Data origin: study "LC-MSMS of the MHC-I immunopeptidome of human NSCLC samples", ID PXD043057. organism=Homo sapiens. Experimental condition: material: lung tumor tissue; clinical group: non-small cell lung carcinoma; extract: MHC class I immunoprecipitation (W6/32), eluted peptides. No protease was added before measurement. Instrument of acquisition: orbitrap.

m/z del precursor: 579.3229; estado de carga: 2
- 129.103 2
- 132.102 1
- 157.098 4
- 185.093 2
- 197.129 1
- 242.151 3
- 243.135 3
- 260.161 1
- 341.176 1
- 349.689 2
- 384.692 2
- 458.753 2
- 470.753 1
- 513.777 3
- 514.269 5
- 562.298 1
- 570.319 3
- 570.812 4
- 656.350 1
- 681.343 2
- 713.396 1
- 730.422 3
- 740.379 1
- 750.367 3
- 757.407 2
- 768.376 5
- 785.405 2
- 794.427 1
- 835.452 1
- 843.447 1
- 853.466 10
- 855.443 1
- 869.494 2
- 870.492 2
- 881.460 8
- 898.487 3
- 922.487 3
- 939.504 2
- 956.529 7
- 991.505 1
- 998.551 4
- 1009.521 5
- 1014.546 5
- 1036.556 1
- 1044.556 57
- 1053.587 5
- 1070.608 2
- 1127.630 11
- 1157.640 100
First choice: SPSRNRSLQL
Assignment confidence: 99%
Modified residues: none
Monoisotopic mass: 1156.6313 Da
Precursor mass error: -0.0 ppm
Share of listed intensity explained: 60%
Backbone bonds with an ion: 7 of 9
Protein: MAP7 domain-containing protein 1 (MAP7D1, Q3KQU3)
Protein's organism: Homo sapiens
Order not fixed by the main ion series: S3-R4, N5-R6
Assigned peaks: {"132.102": "y1", "260.161": "y2", "730.422": "y6", "1070.608": "y9", "185.093": "b2", "349.689": "b6++", "785.405": "b7", "898.487": "b8", "513.777": "b9++", "242.151": "y2-H2O", "243.135": "y2-NH3", "713.396": "y6-NH3", "869.494": "y7-NH3", "956.529": "y8-NH3", "1053.587": "y9-NH3", "681.343": "b6-NH3", "341.176": "b6-NH3++", "768.376": "b7-NH3", "384.692": "b7-NH3++", "881.460": "b8-NH3", "1009.521": "b9-NH3", "157.098": "a2", "757.407": "a7", "870.492": "a8", "570.319": "parent-H2O++", "570.812": "parent-NH3++", "1157.640": "parent"}